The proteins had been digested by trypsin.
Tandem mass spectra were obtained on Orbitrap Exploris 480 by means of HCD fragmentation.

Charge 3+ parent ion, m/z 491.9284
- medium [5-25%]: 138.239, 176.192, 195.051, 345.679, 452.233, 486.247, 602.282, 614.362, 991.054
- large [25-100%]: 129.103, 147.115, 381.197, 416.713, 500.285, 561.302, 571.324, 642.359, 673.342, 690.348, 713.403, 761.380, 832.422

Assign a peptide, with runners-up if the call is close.
RLTEAAAAEEREK
Estimated confidence: 0.99
Other possibilities: none found

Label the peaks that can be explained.
129.103 (y(1)-H2O) | 147.115 (y(1)) | 345.679 (y(5) 2+) | 381.197 (y(6) 2+) | 416.713 (y(7) 2+) | 452.233 (y(8) 2+) | 486.247 (precursor-NH3 3+) | 500.285 (b(4)) | 561.302 (y(4)) | 571.324 (b(5)) | 614.362 (a(6)) | 642.359 (b(6)) | 690.348 (y(5)) | 713.403 (b(7)) | 761.380 (y(6)) | 832.422 (y(7))

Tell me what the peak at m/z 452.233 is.
That's y(8) 2+ at m/z 452.233, in other words the last 8 residues (AAAEEREK), charge 2+.

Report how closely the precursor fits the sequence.
With a calculated m/z of 491.9267, the error comes to +3.4 ppm.

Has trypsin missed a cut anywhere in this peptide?
2 left uncut: after R1 and R11.

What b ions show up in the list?
b4, b5, b6 and b7.